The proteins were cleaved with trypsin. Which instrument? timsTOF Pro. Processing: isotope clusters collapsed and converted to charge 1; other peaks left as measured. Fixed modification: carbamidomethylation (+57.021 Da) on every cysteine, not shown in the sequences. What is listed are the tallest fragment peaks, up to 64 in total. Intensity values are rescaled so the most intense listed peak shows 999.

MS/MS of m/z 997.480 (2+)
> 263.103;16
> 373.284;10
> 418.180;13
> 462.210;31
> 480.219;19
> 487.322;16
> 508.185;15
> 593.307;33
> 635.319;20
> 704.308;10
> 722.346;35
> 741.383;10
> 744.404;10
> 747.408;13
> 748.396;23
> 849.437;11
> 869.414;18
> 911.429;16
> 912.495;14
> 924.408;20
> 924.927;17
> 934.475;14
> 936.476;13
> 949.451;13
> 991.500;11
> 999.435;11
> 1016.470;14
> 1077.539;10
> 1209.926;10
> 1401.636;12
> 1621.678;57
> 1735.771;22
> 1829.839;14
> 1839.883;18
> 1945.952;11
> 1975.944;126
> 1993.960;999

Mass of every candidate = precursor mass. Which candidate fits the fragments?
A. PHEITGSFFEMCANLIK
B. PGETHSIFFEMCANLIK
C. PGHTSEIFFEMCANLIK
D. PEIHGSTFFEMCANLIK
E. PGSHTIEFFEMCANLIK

PGSHTIEFFEMCANLIK, labeled E. b and y ions with a match: 9 for A, 9 for B, 10 for C, 8 for D and 12 for E.

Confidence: 0.99
Peak annotations: 1993.960 = precursor; 1621.678 = b14; 722.346 = b7; 593.307 = b6; 462.210 = b5-H2O; 924.408 = b16²⁺; 480.219 = b5; 869.414 = b8; 1839.883 = y15; 487.322 = y4; 911.429 = y15-H2O²⁺; 1016.470 = b9; 1829.839 = b16-H2O; 1401.636 = y11; 849.437 = y7; 373.284 = y3